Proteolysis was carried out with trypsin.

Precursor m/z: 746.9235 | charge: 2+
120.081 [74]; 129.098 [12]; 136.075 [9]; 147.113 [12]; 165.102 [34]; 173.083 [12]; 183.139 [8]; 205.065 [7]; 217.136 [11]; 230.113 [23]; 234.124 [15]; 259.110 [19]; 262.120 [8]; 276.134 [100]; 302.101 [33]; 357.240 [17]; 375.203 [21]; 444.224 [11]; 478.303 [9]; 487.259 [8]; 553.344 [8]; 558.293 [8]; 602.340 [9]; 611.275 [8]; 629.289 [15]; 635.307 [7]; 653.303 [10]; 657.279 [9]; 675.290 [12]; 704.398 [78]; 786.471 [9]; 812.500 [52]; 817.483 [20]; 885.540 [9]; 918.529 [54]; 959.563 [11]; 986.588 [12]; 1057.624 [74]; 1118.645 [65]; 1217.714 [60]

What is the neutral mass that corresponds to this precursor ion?
1491.832 Da, where the mass equals 2 times (m/z − 1.00728).

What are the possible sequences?
FQVSITLPEFLAK (0.99)

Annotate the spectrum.
- 120.081: imm(F)
- 147.113: y1
- 259.110: b2-17
- 276.134: b2
- 375.203: b3
- 444.224: b4-18
- 478.303: y4
- 487.259: int(LPEF)
- 558.293: b5-17
- 704.398: y6
- 817.483: y7
- 918.529: y8
- 1118.645: y10
- 1217.714: y11

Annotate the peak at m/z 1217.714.
m/z: 1217.714 | Ion: y11 | Description: the last 11 residues (VSITLPEFLAK), charge 1+